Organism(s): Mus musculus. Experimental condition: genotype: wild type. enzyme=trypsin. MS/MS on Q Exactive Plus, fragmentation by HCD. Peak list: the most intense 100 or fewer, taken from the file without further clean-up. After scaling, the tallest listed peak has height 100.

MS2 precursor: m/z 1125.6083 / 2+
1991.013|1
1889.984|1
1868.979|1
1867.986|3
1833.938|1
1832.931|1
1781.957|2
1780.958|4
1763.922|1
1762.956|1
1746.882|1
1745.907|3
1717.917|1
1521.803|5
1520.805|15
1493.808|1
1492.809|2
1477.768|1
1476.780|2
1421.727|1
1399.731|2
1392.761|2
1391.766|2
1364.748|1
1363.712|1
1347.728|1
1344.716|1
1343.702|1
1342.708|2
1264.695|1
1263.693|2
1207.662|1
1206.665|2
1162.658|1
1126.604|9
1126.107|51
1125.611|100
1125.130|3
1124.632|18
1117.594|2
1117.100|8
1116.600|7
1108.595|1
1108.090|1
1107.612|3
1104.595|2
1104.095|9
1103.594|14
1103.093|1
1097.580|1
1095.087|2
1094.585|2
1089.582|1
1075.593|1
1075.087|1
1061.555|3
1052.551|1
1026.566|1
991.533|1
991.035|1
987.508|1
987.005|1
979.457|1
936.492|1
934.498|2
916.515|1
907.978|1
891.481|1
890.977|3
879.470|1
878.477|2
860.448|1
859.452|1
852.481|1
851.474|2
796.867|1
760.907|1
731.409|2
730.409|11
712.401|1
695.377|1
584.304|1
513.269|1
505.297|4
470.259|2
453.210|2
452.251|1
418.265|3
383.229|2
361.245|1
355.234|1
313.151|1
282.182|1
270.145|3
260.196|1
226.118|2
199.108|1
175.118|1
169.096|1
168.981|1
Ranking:
1. TPALSPQRPLTTQQ[Deamidated]PQSGTLK, probability 0.99
Modified residues: deamidation on Q14; Chemical formula: C97H164N28O33; Bond coverage: 16 of 20; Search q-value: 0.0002; Protein: Synapsin-2 (Syn2, Q64332); Location: 422-442; Precursor neutral mass: 2249.202 Da; Stretches of unproven order: P6-Q7, P9-T11, P15-Q16
Fragment ions:
260.196 y_2
361.245 y_3
418.265 y_4
505.297 y_5
730.409 y_7
859.452 y_8
1399.731 y_13
1780.958 y_16
890.977 y_16^2
1867.986 y_17
934.498 y_17^2
991.035 y_18^2
1026.566 y_19^2
1075.087 y_20^2
199.108 b_2
270.145 b_3
383.229 b_4
470.259 b_5
695.377 b_7
851.474 b_8
1162.658 b_11
1263.693 b_12
1391.766 b_13
1520.805 b_14
760.907 b_14^2
1745.907 b_16
1832.931 b_17
1889.984 b_18
1991.013 b_19
1052.551 b_20^2
712.401 y_7-H2O
1762.956 y_16-H2O
1763.922 y_16-NH3
452.251 b_5-H2O
907.978 b_17-H2O^2
936.492 b_18-H2O^2
987.005 b_19-H2O^2
355.234 a_4
1492.809 a_14
1717.917 a_16
1116.600 parent-H2O^2
1125.611 parent^2
169.096 internal-PA
226.118 internal-PQ
282.182 internal-PAL
313.151 internal-SPQ
584.304 internal-PQSGTL
731.409 y_7 iso1
852.481 b_8 iso1
860.448 y_8 iso1
891.481 y_16^2 iso1
987.508 b_19-H2O^2 iso1
1075.593 y_20^2 iso1
1117.100 parent-H2O^2 iso1
1117.594 parent-H2O^2 iso2
1126.107 parent^2 iso1
1126.604 parent^2 iso2
1264.695 b_12 iso1
1392.761 b_13 iso1
1493.808 a_14 iso1
1521.803 b_14 iso1
1781.957 y_16 iso1
1833.938 b_17 iso1
1868.979 y_17 iso1